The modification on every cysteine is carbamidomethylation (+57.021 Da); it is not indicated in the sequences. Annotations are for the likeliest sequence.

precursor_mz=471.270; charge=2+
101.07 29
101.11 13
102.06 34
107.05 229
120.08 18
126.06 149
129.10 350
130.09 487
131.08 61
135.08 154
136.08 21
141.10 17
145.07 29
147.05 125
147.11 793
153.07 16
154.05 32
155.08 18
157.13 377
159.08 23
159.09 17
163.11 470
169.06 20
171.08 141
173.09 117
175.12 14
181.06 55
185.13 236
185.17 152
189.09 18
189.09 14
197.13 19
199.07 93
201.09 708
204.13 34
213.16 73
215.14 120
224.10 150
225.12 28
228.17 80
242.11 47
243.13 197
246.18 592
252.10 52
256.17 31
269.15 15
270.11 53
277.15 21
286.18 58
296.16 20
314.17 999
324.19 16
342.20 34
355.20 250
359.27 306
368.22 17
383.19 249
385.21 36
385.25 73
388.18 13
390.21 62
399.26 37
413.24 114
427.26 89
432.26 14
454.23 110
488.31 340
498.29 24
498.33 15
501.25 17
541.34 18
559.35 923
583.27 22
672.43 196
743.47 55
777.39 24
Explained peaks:
| m/z | ion |
|---|---|
| 147.11 | y1+ +K |
| 246.18 | y2+ +V |
| 359.27 | y3+ +L |
| 488.31 | y4+ +E |
| 559.35 | y5+ +A |
| 672.43 | y6+ +L |
| 743.47 | y7+ +A |
| 199.07 | b2+ +(-17.03)-QS |
| 270.11 | b3+ +A |
| 383.19 | b4+ +L |
| 454.23 | b5+ +A |
| 583.27 | b6+ +E |
| 129.10 | y1-H2O+ |
| 130.09 | y1-NH3+ |
| 228.17 | y2-H2O+ |
| 541.34 | y5-H2O+ |
| 181.06 | b2-H2O+ |
| 252.10 | b3-H2O+ |
| 171.08 | a2+ |
| 242.11 | a3+ |
| 355.20 | a4+ |
| 131.08 | int SA-CO |
| 157.13 | int AL-CO |
| 159.08 | int SA |
| 173.09 | int AE-CO |
| 185.13 | int AL |
| 185.17 | int LV-CO |
| 201.09 | int AE |
| 213.16 | int LV |
| 215.14 | int EL-CO |
| 225.12 | int EL-H2O |
| 243.13 | int EL |
| 256.17 | int ALA |
| 296.16 | int LAE-H2O |
| 314.17 | int LAE |
| 324.19 | int ELV-H2O |
| 342.20 | int ELV |
| 385.21 | int ALAE |
| 413.24 | int AELV |
| 427.26 | int LAEL |
| 101.07 | imm. Q |
| 101.11 | imm. K |
| 102.06 | imm. E |
Sequence: (-17.03)-QSALAELVK (prob. 0.99)
Calculated monoisotopic mass: 940.5229 Da
Explained intensity: 82%
Backbone bonds with an ion: 7 of 8
Protein's organism: Equus caballus
Observed mass: 940.525 Da
Residues whose order the peaks leave open: Q1-S2

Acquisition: Species sampled: Equus caballus. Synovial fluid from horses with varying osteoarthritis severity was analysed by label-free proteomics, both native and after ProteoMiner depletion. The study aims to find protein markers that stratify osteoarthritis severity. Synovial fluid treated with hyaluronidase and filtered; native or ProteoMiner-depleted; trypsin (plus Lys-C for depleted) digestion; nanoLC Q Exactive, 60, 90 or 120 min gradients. Experimental condition: material: synovial fluid; extract: native (no depletion). Enzymatic digestion was performed using trypsin. The instrument was Q Exactive.